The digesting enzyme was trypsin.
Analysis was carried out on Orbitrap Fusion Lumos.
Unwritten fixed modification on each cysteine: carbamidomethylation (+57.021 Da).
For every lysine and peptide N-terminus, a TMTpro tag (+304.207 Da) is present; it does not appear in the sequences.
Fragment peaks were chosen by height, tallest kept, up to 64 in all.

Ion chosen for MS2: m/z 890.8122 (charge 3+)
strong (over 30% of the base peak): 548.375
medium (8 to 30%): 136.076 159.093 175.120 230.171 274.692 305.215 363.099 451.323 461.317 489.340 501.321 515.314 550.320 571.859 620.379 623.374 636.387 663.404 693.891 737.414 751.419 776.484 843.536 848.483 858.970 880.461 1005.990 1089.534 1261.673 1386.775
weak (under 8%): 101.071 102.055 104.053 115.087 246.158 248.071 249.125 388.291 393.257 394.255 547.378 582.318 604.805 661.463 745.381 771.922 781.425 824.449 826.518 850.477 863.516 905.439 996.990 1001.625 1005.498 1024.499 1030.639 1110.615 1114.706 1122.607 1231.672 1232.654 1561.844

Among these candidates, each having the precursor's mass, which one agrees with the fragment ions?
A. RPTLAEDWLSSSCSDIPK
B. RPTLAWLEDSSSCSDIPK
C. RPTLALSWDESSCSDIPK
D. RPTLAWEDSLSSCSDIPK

Option B: RPTLAWLEDSSSCSDIPK. The matched b and y ions number 13 for A, 16 for B, 11 for C and 12 for D.

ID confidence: 99%
Explained peaks: 102.055 (Imm-E) | 159.093 (Imm-W) | 248.071 (int. SC) | 274.692 (y2++) | 305.215 (cleaved tag) | 363.099 (int. CSD) | 451.323 (y1+) | 461.317 (b1+) | 515.314 (b6++) | 548.375 (y2+) | 571.859 (b7++) | 636.387 (b8++) | 661.463 (y3+) | 693.891 (b9++) | 737.414 (b10++) | 771.922 (b11-H2O++) | 776.484 (y4+) | 824.449 (b12++) | 826.518 (b5-NH3+) | 843.536 (b5+) | 863.516 (y5+) | 905.439 (y13-H2O++) | 996.990 (b15-NH3++) | 1005.498 (b15++) | 1386.775 (b9+)